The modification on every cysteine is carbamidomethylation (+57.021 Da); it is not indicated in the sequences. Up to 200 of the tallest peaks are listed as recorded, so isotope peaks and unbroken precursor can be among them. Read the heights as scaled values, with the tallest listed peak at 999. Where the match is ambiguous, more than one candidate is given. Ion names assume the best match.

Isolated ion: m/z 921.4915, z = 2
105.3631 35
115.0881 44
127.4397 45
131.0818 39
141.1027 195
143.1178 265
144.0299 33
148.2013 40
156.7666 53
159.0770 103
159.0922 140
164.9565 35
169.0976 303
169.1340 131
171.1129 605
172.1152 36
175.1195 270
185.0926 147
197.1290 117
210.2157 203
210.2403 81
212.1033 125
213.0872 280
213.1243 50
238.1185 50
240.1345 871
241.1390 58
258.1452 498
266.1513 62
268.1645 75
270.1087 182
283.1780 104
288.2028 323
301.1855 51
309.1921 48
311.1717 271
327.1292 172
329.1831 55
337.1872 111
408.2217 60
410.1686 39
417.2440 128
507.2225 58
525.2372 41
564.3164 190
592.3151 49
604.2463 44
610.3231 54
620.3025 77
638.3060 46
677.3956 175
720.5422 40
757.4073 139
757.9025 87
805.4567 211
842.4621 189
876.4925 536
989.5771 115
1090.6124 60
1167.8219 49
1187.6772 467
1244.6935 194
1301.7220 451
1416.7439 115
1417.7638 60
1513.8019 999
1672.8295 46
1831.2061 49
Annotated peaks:
175.1195  y1
288.2028  y2
417.2440  y3
564.3164  y4
677.3956  y5
805.4567  y6
876.4925  y7
989.5771  y8
1090.6124  y9
1187.6772  y10
1244.6935  y11
1301.7220  y12
1416.7439  y13
1513.8019  y14
757.4073  y14(2+)
171.1129  b2
258.1452  b3
329.1831  b4
240.1345  b3-H2O
311.1717  b4-H2O
408.2217  b5-H2O
143.1178  a2
301.1855  a4
131.0818  int(AS-CO)
141.1027  int(AP-CO)
159.0770  int(AS)
169.0976  int(AP)
185.0926  int(PD-CO)
212.1033  int(GGP)
213.0872  int(PD)
270.1087  int(PDG)
327.1292  int(PDGG)
172.1152  b2 isotope
241.1390  b3-H2O isotope
757.9025  y14(2+) isotope
What it could be:
* VASAPDGGPTLAQLFELR (prob. 99%)
Mods: none
Precursor error: +0.1 ppm
Matched intensity: 79%
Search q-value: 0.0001
Observed mass: 1840.968 Da

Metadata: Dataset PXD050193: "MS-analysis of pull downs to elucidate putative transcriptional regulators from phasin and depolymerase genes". This sample is of Cupriavidus necator H16 origin. Recorded for this sample: strain: Re2058/pCB113 (derived from H16); material: promoter pull-down eluate from crude protein extract; medium: mineral salts medium with canola oil and urea; treatment: promoter DNA pull-down. Proteins were proteolysed with trypsin. What were the spectra measured on? Q Exactive HF. The software merged each recognised isotope cluster into one peak at charge 1.